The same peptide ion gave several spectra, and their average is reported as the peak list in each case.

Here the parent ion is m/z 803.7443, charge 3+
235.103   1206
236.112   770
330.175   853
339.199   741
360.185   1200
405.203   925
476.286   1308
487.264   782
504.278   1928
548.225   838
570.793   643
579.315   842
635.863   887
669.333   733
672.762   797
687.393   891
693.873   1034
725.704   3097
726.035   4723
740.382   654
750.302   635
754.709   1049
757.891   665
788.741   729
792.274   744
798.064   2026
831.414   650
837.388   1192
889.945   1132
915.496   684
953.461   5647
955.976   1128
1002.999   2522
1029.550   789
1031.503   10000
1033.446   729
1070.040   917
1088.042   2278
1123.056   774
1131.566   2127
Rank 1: FSIGVEDFEDLKNDLVQALEK
How sure: almost certain
Modified residues: none
Molecular formula: C108H169N25O37
Monoisotopic mass: 2408.2111 Da
Matched intensity: 73%
Bonds covered: 12 of 20
Ion assignments: 687.393 = y6, 915.496 = y8, 1029.550 = y9, 579.315 = y10(2+), 635.863 = y11(2+), 757.891 = y13(2+), 831.414 = y14(2+), 953.461 = y16(2+), 1002.999 = y17(2+), 1031.503 = y18(2+), 1088.042 = y19(2+), 725.704 = y19(3+), 1131.566 = y20(2+), 754.709 = y20(3+), 235.103 = b2, 405.203 = b4, 504.278 = b5, 330.175 = b3-H2O, 1123.056 = b20-H2O(2+), 798.064 = parent-NH3(3+), 726.035 = y19(3+) isotope

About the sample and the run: Material from Zea mays was analysed. Fragmentation used: CID.